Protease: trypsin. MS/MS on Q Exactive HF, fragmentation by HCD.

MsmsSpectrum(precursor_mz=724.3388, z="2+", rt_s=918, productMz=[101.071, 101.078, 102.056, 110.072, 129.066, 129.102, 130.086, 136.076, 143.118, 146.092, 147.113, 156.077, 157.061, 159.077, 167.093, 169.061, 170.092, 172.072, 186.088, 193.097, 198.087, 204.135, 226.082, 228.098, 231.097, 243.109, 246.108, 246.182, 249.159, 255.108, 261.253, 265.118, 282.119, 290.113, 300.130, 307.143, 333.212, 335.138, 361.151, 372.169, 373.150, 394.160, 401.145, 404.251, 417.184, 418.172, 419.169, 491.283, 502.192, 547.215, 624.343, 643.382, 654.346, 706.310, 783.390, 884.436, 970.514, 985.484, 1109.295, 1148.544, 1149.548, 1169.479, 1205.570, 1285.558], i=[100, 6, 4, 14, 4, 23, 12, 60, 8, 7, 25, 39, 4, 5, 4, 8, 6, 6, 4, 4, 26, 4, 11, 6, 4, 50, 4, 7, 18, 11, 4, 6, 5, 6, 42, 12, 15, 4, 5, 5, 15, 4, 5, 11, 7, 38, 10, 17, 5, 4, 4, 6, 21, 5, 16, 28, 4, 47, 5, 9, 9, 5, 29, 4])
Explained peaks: y1 (147.113), y2 (246.182), y3 (333.212), y4 (404.251), y5 (491.283), y6 (654.346), y7 (783.390), y8 (884.436), y9 (985.484), y10 (1148.544), y11 (1205.570), b1 (129.066), b2 (243.109), b3 (300.130), y1-H2O (129.102), y1-NH3 (130.086), b2-NH3 (226.082), b3-H2O (282.119), b5-NH3 (547.215), a1 (101.071), int SA (159.077), int NG (172.072), int SAS-H2O (228.098), int TE (231.097), int SAS (246.108), int YT (265.118), int NGY (335.138), int TEY (394.160), imm E (102.056), imm Y (136.076), y10+i (1149.548)
Sequence: [Carbamidomethyl]-ANGYTTEYSASVK, probability 70%
Neutral mass: 1446.663 Da